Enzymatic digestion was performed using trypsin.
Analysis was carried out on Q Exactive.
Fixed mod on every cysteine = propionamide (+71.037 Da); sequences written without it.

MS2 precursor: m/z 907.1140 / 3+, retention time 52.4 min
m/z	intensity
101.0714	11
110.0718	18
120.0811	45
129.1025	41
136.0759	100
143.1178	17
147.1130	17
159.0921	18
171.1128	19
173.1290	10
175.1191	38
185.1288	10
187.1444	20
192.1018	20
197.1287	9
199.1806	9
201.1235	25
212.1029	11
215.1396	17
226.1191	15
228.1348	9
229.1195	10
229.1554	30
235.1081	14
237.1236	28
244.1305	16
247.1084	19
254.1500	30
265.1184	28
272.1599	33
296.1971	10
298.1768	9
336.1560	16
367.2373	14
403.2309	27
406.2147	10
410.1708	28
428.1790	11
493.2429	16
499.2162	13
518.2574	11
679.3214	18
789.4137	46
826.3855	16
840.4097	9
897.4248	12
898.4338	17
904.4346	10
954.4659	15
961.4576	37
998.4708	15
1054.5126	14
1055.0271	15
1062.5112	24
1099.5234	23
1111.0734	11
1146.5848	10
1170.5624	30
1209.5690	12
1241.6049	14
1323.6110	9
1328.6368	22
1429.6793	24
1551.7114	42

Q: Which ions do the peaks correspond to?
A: 175.1191: y1 +R, 403.2309: y3 +LD, 518.2574: y4 +D, 789.4137: y7 +GTI, 904.4346: y8 +N(deam), 961.4576: y9 +G, 1062.5112: y10 +T, 1209.5690: y11 +F, 1323.6110: y12 +N, 1551.7114: y14 +PM, 840.4097: y15++ +K, 954.4659: y17++ +LD, 1054.5126: y19++ +SL, 1111.0734: y20++ +L, 1146.5848: y21++ +A, 265.1184: b2 +YT, 428.1790: b3 +Y, 499.2162: b4 +A, 247.1084: b2-H2O, 410.1708: b3-H2O, 237.1236: a2, 173.1290: internal LS-CO, 185.1288: internal AL, 187.1444: internal TI-CO, 197.1287: internal TI-H2O, 201.1235: internal LS, 215.1396: internal TI, 229.1195: internal LD, 235.1081: internal YA, 244.1305: internal DK, 254.1500: internal ALS-H2O, 272.1599: internal ALS, 336.1560: internal TYA, 120.0811: immonium F, 136.0759: immonium Y

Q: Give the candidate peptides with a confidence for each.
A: YTYALSLLDKPMNFTGN(deam)GTIDLDR
Confidence: 0.99
Next best: none close

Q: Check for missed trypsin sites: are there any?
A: There are none.

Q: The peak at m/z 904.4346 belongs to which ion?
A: m/z 904.4346, ion y8, the last 8 residues (NGTIDLDR), charge 1+.

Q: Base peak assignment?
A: The peak at m/z 136.0759 is immonium Y: the immonium ion of tyrosine.